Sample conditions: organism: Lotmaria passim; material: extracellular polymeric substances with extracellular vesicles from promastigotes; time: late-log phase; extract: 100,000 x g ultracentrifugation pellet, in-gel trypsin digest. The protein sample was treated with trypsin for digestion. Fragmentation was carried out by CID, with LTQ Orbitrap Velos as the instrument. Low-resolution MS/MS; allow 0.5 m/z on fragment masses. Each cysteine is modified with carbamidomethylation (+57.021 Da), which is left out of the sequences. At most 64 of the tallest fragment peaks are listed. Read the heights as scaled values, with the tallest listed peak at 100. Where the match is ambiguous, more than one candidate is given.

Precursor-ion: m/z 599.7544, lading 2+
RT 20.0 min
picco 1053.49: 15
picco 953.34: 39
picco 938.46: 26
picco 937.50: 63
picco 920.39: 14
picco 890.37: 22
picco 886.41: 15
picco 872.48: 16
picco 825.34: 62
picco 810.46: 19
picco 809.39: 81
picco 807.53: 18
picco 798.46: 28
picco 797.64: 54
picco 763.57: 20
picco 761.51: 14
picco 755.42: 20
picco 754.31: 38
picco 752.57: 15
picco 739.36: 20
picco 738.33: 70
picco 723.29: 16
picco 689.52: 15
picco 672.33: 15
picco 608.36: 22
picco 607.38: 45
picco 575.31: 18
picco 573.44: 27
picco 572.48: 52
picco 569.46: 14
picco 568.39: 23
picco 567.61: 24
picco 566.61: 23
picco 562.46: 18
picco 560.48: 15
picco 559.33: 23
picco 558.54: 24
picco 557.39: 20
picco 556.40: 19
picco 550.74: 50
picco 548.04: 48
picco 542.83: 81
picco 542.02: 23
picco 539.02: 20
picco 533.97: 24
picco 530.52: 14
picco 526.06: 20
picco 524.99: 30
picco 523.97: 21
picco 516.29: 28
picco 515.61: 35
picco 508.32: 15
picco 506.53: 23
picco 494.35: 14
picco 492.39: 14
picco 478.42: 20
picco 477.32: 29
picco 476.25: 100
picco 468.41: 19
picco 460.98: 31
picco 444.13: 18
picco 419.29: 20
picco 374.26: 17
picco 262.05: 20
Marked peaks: 419.29 (y4) | 476.25 (y5) | 607.38 (y6) | 738.33 (y7) | 809.39 (y8) | 937.50 (y9) | 542.83 (y10++) | 262.05 (b2) | 460.98 (b4) | 723.29 (b6) | 444.13 (b4-NH3) | 575.31 (b5-NH3) | 920.39 (b9-H2O or y9-NH3) | 477.32 (y5 isotope) | 608.36 (y6 isotope) | 739.36 (y7 isotope) | 810.46 (y8 isotope)
Top candidate: NM(+15.99)QAMMGSANK (confidence 0.75) or NMQAM(+15.99)MGSANK (confidence 0.20)
The doubt is over which residue is modified.
Precursor neutral mass: 1197.494 Da